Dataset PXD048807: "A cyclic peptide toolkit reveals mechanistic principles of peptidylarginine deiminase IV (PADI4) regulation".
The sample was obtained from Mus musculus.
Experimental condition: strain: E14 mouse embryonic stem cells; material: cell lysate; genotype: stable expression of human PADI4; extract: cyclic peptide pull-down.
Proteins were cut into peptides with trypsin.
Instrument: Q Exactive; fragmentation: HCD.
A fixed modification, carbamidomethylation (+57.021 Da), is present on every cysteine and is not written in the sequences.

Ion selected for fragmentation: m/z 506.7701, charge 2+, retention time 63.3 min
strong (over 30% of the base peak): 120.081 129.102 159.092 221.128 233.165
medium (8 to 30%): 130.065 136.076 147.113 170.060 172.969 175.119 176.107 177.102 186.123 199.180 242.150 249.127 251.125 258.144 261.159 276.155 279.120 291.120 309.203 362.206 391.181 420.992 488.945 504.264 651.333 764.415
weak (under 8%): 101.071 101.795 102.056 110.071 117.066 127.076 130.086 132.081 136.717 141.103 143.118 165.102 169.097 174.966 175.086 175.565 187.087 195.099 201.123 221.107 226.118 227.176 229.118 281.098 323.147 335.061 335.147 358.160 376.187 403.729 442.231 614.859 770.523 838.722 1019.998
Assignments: {"Imm-E": 102.06, "Imm-F": 120.08, "y1-H2O": 129.10, "y1-NH3": 130.09, "y1": 147.11, "a2": 221.13, "b2": 249.13, "y2-H2O": 258.14, "y2": 276.16, "internal IDE": 358.16, "b3": 362.21, "internal FID": 376.19, "y3": 391.18, "y4": 504.26, "y5": 651.33, "y6": 764.42}
Top candidate: TFLFIDEK (firm, 99%)
PTMs: none; Formula: C49H73N9O14; Precursor mass error: -2.0 ppm; Share of listed intensity explained: 45%; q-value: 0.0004; From protein: N-acetyltransferase ESCO2 (Esco2, Q8CIB9); Position in protein: 475-482; Order taken from the database: T1-F2